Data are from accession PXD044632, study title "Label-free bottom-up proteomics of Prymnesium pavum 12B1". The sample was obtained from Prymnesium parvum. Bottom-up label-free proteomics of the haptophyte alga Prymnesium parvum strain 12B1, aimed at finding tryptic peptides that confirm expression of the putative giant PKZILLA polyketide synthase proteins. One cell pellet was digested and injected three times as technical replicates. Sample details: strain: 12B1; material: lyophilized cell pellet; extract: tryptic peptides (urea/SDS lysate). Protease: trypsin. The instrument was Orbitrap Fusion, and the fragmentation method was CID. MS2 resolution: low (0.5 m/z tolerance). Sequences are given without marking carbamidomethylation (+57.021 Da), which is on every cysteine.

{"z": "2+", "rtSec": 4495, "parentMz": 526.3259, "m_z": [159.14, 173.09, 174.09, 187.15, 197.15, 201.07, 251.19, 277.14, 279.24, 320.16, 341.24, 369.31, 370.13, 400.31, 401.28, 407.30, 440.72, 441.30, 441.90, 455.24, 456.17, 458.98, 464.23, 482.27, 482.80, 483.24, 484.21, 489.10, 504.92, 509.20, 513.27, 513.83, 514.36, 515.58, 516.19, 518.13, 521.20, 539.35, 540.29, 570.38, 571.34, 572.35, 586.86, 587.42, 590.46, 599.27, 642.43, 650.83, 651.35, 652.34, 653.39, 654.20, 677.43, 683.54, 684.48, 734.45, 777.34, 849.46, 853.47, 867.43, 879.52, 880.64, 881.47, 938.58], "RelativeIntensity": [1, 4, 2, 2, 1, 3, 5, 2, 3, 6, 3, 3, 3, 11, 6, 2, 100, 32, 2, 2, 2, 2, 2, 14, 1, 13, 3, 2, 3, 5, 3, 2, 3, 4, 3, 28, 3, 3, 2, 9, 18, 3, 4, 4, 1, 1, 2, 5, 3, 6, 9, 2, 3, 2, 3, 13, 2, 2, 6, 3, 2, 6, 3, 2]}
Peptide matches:
1. ATPVLGLPVGK [99%]
Mods: none | Molecular formula: C49H86N12O13 | Precursor mass error: -6.2 ppm | Explained intensity: 46% | From protein: NADH-cytochrome b5 reductase (AB1Y20_023519, A0AB34JGY7) | Position in protein: 86-96 | Organism: Prymnesium parvum | Residues whose order the peaks leave open: A1-T2, P3-V4, P8-K11
Peaks accounted for: 173.09 b2 | 187.15 y2-17 | 341.24 a4 | 369.31 b4 | 400.31 y4 | 440.72 y9^2 | 482.27 b5 | 513.27 y5 | 518.13 precursor-17^2 | 539.35 b6 | 570.38 y6 | 652.34 b7